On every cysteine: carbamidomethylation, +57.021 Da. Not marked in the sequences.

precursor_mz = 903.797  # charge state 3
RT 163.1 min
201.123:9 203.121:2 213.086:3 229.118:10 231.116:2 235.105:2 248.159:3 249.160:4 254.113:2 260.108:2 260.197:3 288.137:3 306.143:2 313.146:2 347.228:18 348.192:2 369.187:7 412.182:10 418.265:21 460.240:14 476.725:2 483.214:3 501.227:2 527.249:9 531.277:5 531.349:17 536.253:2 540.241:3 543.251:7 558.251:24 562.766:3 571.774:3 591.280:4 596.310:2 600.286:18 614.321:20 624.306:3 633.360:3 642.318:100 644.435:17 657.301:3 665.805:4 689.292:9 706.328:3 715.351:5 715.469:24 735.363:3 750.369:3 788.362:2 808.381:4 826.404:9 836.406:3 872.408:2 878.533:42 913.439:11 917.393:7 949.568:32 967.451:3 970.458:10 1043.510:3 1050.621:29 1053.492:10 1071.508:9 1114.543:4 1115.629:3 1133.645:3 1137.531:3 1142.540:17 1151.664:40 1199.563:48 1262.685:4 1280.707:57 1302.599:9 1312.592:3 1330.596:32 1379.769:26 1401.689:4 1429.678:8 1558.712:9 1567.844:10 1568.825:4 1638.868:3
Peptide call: RPDSSVPSSGTAGMVETTAYALLASLK (99%)
Mods: none | Calculated monoisotopic mass: 2708.3691 Da | Residues the ladder does not order: R1-D3, P7-S8, L26-K27
Annotated peaks: 642.32 (b6), 1280.71 (y12), 1199.56 (b13), 878.53 (y8), 1151.66 (y11), 1330.60 (b14), 949.57 (y9), 1050.62 (y10), 1379.77 (y13), 715.47 (y7), 418.27 (y4), 614.32 (a6), 347.23 (y3), 600.29 (b13²⁺), 644.44 (y6), 531.35 (y5), 1142.54 (b12), 913.44 (b9), 1053.49 (b11-H2O), 229.12 (int(VE)), 970.46 (b10), 1567.84 (y15), 1558.71 (b16), 527.25 (b11-H2O²⁺), 201.12 (y4-NH3²⁺), 826.40 (b8), 1071.51 (b11), 1302.60 (a14), 1429.68 (b15), 369.19 (b3), 543.25 (b5), 1262.69 (y12-H2O), 665.81 (b14²⁺), 591.28 (b13-H2O²⁺), 1114.54 (a12), 288.14 (int(GMV)), 571.77 (b12²⁺), 260.20 (y2), 562.77 (b12-H2O²⁺), 624.31 (b6-H2O), 1043.51 (a11), 1133.65 (y11-H2O), 213.09 (int(PD)), 706.33 (b15-H2O²⁺), 1638.87 (y16), 1312.59 (b14-H2O), 501.23 (int(PSSGTA)), 306.14 (int(AYA)), 203.12 (int(MV-CO)), 536.25 (b11²⁺), 476.73 (b10-H2O²⁺), 348.19 (int(YAL)), 260.11 (int(AGM)), 235.11 (int(AY)), 313.15 (b6-NH3²⁺), 231.12 (int(MV))

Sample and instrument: The digestion used trypsin. Acquired on Q Exactive Plus.